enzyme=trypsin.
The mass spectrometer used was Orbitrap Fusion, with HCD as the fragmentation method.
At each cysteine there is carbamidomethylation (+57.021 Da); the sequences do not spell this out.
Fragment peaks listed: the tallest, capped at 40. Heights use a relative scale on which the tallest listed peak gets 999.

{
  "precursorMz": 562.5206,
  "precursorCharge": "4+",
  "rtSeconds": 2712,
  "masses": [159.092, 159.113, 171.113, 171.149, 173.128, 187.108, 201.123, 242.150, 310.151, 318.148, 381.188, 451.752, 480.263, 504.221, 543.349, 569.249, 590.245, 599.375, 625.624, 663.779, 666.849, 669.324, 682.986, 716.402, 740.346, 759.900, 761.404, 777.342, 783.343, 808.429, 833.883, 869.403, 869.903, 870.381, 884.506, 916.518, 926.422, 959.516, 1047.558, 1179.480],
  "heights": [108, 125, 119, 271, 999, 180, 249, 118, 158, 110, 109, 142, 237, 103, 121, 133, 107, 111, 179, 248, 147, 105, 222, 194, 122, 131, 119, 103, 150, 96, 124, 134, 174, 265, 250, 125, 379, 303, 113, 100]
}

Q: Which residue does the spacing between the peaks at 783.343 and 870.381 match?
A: The spacing of 87.038 matches serine (S), whose residue mass is 87.032.

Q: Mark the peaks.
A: int. VA (171.113), a2+ (173.128), b2+ (201.123), int. ATH (310.151), int. ATHA (381.188), y8++ (504.221), y4+ (569.249), y10++ (590.245), y16+++ (625.624), y11++ (663.779), y18+++ (682.986), y13++ (777.342), y6+ (783.343), b8+ (808.429), y14++ (833.883), y15++ (869.403), y15++ iso1 (869.903), y7+ (870.381), y10+ (1179.480)

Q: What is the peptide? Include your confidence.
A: TVATHALNIFGDHSDVYACR, 99%

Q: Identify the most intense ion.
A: At m/z 173.128: a2+, corresponding to the first 2 residues (TV), charge 1+, minus CO.

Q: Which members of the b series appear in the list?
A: b2 and b8.

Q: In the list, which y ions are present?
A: y4, y6, y7, y8, y10, y11, y13, y14, y15, y16 and y18.